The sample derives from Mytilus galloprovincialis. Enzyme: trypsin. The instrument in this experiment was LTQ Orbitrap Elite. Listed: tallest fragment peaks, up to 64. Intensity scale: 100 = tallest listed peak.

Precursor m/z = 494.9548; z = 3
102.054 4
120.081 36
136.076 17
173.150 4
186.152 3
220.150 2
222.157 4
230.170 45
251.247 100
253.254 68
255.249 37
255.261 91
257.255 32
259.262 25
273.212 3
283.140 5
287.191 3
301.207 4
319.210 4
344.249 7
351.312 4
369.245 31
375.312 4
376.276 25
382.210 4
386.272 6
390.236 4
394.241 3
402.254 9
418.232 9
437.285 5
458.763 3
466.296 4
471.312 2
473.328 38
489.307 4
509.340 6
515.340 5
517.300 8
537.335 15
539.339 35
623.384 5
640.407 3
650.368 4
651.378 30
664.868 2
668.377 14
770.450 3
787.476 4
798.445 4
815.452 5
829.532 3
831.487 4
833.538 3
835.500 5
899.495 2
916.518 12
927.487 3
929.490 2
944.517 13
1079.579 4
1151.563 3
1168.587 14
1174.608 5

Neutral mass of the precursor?
1481.843 Da, obtained as 3 × (m/z − 1.00728).

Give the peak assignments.
376.28 y1
539.34 y2
668.38 y3
815.45 y4
929.49 y5
386.27 b1
944.52 b6
650.37 y3-H2O
1079.58 y7-H2O
466.30 b2-NH3
537.34 b3-NH3
651.38 b4-NH3
798.45 b5-NH3
927.49 b6-NH3
916.52 a6
283.14 int. PAN
102.05 E immonium
120.08 F immonium
136.08 Y immonium
230.17 whole tag

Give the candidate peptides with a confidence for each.
[TMT6plex]-RPANFEYK[TMT6plex], probability 0.99

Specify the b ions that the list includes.
b1 and b6.

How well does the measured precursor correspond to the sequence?
Using the theoretical m/z of 494.9538, one obtains an error of +2.0 ppm.